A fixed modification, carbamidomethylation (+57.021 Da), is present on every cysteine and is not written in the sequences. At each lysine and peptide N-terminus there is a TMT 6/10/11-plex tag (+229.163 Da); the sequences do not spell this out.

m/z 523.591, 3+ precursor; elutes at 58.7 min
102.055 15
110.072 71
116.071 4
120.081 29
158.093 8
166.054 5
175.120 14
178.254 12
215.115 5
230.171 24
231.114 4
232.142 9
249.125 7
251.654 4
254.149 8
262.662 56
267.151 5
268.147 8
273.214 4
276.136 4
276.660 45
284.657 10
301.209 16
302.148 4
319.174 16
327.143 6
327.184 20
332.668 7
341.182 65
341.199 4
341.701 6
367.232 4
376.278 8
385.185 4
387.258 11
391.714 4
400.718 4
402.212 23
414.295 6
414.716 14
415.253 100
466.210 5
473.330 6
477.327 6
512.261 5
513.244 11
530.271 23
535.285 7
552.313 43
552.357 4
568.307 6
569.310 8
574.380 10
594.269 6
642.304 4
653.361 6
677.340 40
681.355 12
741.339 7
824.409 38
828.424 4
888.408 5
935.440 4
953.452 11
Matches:
1) ANHEFFQM(+15.99)SGR (99%)
Matched intensity: 74%
Bond coverage: 10 of 10
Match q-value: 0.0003
Species: Desulfitobacterium hafniense
Precursor neutral mass: 1567.751 Da
Order taken from the database: none
Peaks accounted for:
415.253	b2
110.072	immonium H
341.182	b4²⁺
276.660	b3²⁺
552.313	b3
677.340	y6-CH4SO
824.409	y7-CH4SO
120.081	immonium F
230.171	cleaved tag
530.271	y5-CH4SO
402.212	y4-CH4SO
319.174	y3
301.209	b1
102.055	immonium E
414.716	b5²⁺
175.120	y1
681.355	b4
387.258	a2
953.452	y8-CH4SO
232.142	y2
158.093	y1-NH3
268.147	b3-NH3²⁺
332.668	b4-NH3²⁺
535.285	b3-NH3
741.339	y6
594.269	y5
653.361	a4
466.210	y4
215.115	y2-NH3
888.408	y7
276.136	FQ internal
302.148	y3-NH3
828.424	b5
273.214	a1

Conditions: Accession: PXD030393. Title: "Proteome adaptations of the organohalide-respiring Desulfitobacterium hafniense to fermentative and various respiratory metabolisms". The sample was taken from Desulfitobacterium hafniense DCB-2. Digestion protease: trypsin. Spectra were acquired by HCD fragmentation; the instrument was Orbitrap Fusion Lumos.